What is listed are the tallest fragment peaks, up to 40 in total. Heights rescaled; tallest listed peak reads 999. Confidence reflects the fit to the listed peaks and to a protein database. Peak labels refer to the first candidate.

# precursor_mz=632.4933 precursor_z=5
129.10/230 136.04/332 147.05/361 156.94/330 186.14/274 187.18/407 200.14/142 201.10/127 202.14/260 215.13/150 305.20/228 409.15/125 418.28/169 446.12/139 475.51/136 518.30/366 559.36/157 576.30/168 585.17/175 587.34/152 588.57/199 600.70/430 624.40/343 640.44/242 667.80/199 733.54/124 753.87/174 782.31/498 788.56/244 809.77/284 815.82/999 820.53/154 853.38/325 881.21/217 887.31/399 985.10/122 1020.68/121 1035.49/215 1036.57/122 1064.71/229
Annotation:
y3: 409.15
y9: 1035.49
y9++: 518.30
y18++: 1064.71
y20+++: 782.31
y21+++: 815.82
y22+++: 853.38
y23+++: 887.31
b2: 186.14
b18-H2O++: 985.10
y14++ or y21-H2O+++: 809.77
y9 isotope: 1036.57
Top candidate: ANSNLTLTDTEHENTETDHPSSLQNHPR
Reliability: very likely, 90%
Formula: C128H200N42O52 | Calculated monoisotopic mass: 3157.4297 Da | Precursor error: +0.1 ppm | Intensity explained: 39% | Cleavages seen: 8 of 27 | Protein: Teneurin-4 (Tenm4, Q3UHK6) | Organism: Mus musculus | Residues whose order the peaks leave open: A1-N2, S3-L5, D9-T10, E11-H19, P20-N25, H26-R28

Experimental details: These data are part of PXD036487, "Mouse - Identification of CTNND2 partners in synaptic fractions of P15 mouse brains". Organism of origin: Mus musculus. Sample details: strain: Swiss; material: brain synaptic membrane fraction; time: postnatal day 15. Digestion protease: trypsin. Spectra were recorded on Orbitrap Fusion using HCD fragmentation. Expect fragment mass errors of up to 0.5 m/z.